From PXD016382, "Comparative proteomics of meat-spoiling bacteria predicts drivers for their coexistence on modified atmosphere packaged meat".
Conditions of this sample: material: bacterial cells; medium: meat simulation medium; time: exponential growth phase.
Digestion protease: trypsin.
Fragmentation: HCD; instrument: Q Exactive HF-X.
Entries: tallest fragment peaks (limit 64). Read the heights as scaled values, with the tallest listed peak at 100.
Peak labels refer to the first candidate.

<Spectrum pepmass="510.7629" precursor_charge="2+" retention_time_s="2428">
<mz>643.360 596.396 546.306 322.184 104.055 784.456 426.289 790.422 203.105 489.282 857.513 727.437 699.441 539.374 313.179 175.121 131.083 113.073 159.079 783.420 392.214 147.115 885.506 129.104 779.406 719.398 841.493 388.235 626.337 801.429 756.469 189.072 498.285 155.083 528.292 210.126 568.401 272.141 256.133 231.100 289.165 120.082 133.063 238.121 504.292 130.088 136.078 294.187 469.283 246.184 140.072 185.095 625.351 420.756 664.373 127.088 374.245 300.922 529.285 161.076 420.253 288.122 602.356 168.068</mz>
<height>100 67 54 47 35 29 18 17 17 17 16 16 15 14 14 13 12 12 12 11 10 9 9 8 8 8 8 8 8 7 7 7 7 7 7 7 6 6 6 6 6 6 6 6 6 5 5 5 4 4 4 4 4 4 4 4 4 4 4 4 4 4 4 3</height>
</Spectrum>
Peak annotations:
- y1, 147.12
- y3, 374.25
- y5, 602.36
- y7, 790.42
- b2, 231.10
- b3, 288.12
- y1-18, 129.10
- y1-17, 130.09
- a2, 203.11
- M immonium, 104.06
First choice: TEGMLDNIK
Estimated confidence: 90%
Modified residues: none | Monoisotopic mass: 1019.4957 Da | Share of listed intensity explained: 14% | Cleavages seen: 5 of 8 | Species: Leuconostoc gasicomitatum | Observed mass: 1019.511 Da | Order not shown by the fragments: T1-E2, L5-D6, N7-I8
Apparently also in the isolation window: RVIGIGMGTPGTVNR, charge 3, m/z 509.96; its peaks: y1 175.12, y2 289.17, y3 388.24, b4 426.29, y4 489.28, b5 539.37, y5 546.31, b6 596.40, y6 643.36, b7 727.44, b8 784.46, y8 801.43, b9 885.51